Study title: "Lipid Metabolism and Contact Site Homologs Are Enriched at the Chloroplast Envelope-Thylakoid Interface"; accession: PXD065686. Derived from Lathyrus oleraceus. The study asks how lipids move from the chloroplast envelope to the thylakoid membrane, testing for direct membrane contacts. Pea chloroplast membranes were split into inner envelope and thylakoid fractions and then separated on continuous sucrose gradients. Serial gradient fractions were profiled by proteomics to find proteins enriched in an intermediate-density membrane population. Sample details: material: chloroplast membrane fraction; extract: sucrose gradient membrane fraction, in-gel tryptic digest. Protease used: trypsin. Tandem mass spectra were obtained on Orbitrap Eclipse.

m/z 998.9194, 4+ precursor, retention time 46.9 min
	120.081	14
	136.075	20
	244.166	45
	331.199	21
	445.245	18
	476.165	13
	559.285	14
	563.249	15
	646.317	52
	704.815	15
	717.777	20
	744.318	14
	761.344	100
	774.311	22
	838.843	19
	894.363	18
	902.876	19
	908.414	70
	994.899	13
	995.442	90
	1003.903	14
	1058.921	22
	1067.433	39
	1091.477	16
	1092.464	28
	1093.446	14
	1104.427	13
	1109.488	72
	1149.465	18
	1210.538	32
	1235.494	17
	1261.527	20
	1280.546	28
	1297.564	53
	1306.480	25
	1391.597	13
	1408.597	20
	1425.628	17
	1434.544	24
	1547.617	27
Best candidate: SSGEDGGEDRNSDQLQESNQYN[Deamidated]GVQSTNSFDSNNSPK
Estimated probability: 85%
Other contenders: SSGEDGGEDRNSDQLQESN[Deamidated]QYNGVQSTNSFDSNNSPK, probability 5%
PTMs: deamidation on N22 | Molecular formula: C157H238N50O73 | Theoretical neutral mass: 3991.6448 Da | Share of listed intensity explained: 87% | Bond coverage: 19 of 36 | From protein: Rho termination factor-like N-terminal domain-containing protein (KIW84_061499, A0A9D5A4I8) | Protein positions: 188-224 | Species: Pisum sativum | Residues the ladder does not order: S1-D5, G6-N11, S12-D13, Q16-E17, S18-Q20, Y21-V24, P36-K37
Matched peaks, taking the likeliest candidate:
* 244.17 = y_2
* 331.20 = y_3
* 445.25 = y_4
* 559.29 = y_5
* 646.32 = y_6
* 761.34 = y_7
* 908.41 = y_8
* 995.44 = y_9
* 1109.49 = y_10
* 1210.54 = y_11
* 1297.56 = y_12
* 1425.63 = y_13
* 476.17 = b_5
* 1104.43 = b_11
* 1306.48 = b_13
* 1434.54 = b_14
* 717.78 = b_14(2+)
* 1547.62 = b_15
* 774.31 = b_15(2+)
* 902.88 = b_17(2+)
* 1067.43 = b_20(2+)
* 744.32 = y_7-NH3
* 1091.48 = y_10-H2O
* 1092.46 = y_10-NH3
* 1280.55 = y_12-NH3
* 1408.60 = y_13-NH3
* 894.36 = b_17-NH3(2+)
* 994.90 = b_19-NH3(2+)
* 1058.92 = b_20-NH3(2+)
* 120.08 = immonium F
* 136.08 = immonium Y